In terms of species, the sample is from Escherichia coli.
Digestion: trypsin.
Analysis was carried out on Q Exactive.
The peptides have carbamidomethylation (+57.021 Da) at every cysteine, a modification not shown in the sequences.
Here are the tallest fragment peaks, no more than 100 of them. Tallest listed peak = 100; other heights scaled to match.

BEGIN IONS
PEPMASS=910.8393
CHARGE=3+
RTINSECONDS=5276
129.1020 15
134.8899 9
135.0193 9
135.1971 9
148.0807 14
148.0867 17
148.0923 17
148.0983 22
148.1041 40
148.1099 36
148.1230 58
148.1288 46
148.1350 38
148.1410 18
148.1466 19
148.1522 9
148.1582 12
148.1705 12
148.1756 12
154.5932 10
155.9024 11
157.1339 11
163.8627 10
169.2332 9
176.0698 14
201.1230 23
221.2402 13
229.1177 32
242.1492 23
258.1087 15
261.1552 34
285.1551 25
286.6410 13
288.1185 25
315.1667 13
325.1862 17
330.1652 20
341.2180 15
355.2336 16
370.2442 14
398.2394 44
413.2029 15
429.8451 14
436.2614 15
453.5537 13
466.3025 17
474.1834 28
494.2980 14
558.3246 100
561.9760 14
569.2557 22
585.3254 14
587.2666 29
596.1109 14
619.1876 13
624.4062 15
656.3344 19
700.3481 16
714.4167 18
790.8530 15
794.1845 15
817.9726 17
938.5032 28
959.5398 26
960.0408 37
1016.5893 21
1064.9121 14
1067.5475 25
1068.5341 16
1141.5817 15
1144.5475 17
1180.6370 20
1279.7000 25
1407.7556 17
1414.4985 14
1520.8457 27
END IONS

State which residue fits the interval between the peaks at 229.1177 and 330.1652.
The separation is 101.0475, consistent with threonine (T) at residue mass 101.0477.

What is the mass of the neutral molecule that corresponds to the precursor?
Taking the proton mass 1.00728 off the m/z and then multiplying by 3 gives 2729.496 Da.

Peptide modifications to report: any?
Modifications to report: none.

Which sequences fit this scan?
IDTEGALLGNIILQVLESHGVPTVNK (prob. 99%)

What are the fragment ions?
558.3246 y(5)
398.2394 int(LLGN)
960.0408 y(18)++ isotope
261.1552 y(2)
229.1177 b(2)
587.2666 b(6)
938.5032 y(9)
1520.8457 y(14)
959.5398 y(18)++
288.1185 int(TEG)
285.1551 int(LGN)
1279.7000 y(12)
1067.5475 y(10)
201.1230 a(2)
242.1492 int(GAL)
569.2557 b(6)-H2O
330.1652 b(3)
1180.6370 y(11)
714.4167 y(7)
1407.7556 y(13)
700.3481 b(7)
355.2336 int(ILQ)
129.1020 y(1)-H2O
341.2180 int(NII)
258.1087 int(EGA)
315.1667 int(TVN)

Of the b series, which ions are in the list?
b2, b3, b6 and b7.